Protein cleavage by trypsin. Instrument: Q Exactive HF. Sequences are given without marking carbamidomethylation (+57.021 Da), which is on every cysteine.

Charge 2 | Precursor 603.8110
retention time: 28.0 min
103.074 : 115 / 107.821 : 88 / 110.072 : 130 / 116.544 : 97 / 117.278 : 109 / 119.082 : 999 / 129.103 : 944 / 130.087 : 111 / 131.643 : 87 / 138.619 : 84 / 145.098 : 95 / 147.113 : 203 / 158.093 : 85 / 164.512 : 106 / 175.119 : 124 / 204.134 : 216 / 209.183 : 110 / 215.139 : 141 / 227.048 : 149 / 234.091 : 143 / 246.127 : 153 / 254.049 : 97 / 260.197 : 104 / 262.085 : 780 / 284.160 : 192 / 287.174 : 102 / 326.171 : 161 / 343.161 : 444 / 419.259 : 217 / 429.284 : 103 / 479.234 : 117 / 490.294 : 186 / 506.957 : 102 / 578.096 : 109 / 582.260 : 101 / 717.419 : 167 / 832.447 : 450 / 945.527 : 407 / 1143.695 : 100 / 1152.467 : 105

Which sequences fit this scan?
TCLDNLASKGK [firm]

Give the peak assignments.
y1-H2O 129.103, b2 262.085, y8 832.447, internal-LDN 343.161, y9 945.527, y4 419.259, y2 204.134, y1 147.113, y5 490.294, y7 717.419, a2 234.091, y1-NH3 130.087

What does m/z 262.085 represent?
The annotation at m/z 262.085 is b2, which stands for the first 2 residues (TC), charge 1+.

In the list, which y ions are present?
y1, y2, y4, y5, y7, y8 and y9.

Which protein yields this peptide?
Ras GTPase-activating-like protein IQGAP1 (IQGAP1, P46940), residues 1533 to 1543.